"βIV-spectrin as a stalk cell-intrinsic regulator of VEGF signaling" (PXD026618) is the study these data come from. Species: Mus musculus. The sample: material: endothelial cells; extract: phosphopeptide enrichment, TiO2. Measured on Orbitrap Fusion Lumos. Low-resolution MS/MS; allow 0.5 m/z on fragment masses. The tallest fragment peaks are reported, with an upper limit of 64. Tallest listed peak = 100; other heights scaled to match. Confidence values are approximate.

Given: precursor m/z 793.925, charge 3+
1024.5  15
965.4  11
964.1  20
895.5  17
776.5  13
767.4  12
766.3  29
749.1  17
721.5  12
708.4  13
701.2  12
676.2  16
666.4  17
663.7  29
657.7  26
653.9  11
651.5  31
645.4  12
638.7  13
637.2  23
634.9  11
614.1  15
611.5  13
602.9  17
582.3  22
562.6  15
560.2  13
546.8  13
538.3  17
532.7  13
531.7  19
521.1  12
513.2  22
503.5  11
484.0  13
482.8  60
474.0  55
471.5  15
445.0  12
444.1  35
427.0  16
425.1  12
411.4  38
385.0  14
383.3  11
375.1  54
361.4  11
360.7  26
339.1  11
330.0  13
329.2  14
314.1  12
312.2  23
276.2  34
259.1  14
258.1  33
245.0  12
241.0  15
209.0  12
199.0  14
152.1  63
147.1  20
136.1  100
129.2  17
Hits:
#1 RT(ph)ADSS(ph)S(ph)S(ph)EDEEEYVVEK, 0.25
#2 RTADS(ph)S(ph)S(ph)S(ph)EDEEEYVVEK, 0.20
#3 RT(ph)ADS(ph)S(ph)S(ph)SEDEEEYVVEK, 0.20
#4 RT(ph)ADS(ph)SS(ph)S(ph)EDEEEYVVEK, 0.15
#5 none of these, 0.20
Observed mass: 2378.753 Da
Fragment matches under the best match: 147.1 y1 | 276.2 y2 | 375.1 y3 | 474.0 y4 | 637.2 y5 | 766.3 y6 | 895.5 y7 | 1024.5 y8 | 634.9 y10²⁺ | 258.1 y2-H2O | 513.2 b5-H3PO4 | 136.1 immonium Y | 767.4 y6 isotope